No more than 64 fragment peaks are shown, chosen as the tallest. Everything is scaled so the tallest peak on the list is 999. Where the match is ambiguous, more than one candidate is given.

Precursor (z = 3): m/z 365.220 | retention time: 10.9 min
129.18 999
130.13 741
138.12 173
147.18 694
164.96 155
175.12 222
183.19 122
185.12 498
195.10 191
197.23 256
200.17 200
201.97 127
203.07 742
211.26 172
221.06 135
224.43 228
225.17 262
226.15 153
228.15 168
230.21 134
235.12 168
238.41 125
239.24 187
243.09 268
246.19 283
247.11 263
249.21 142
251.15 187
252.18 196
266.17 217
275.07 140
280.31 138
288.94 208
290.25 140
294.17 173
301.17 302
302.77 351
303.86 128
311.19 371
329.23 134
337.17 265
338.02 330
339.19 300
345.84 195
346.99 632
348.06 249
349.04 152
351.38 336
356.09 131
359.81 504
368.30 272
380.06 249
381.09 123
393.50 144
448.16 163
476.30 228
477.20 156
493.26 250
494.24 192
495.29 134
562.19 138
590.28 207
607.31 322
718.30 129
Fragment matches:
  129.18 y1-H2O
  147.18 y1
  246.19 y2
  301.17 y5(2+)
  311.19 b5(2+)
  356.09 b3
  368.30 b6(2+)
  493.26 b4
Suggested sequence: KLNHQNIVK, 98%
Mods: none
Calculated mass: 1092.6404 Da
Explained intensity: 20%
Backbone bonds with an ion: 6 of 8
Source protein: Inhibitor of nuclear factor kappa-B kinase subunit epsilon (IKBKE, Q14164)
Position in protein: 61-69
Organism: Homo sapiens
Residues whose order the peaks leave open: K1-N3

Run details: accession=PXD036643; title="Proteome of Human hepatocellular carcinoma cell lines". The sample was obtained from Homo sapiens. The sample: run type: fraction series; strain: HCCLM3; material: cultured cells; health: hepatocellular carcinoma; medium: DMEM with 10% fetal bovine serum; extract: whole-cell lysate tryptic peptides, high-pH reversed-phase fractionated; fraction: 4. Proteins were digested with trypsin. Fragmentation was carried out by HCD, with Q Exactive HF as the instrument. Fragment masses are of low resolution, good to about 0.5 m/z.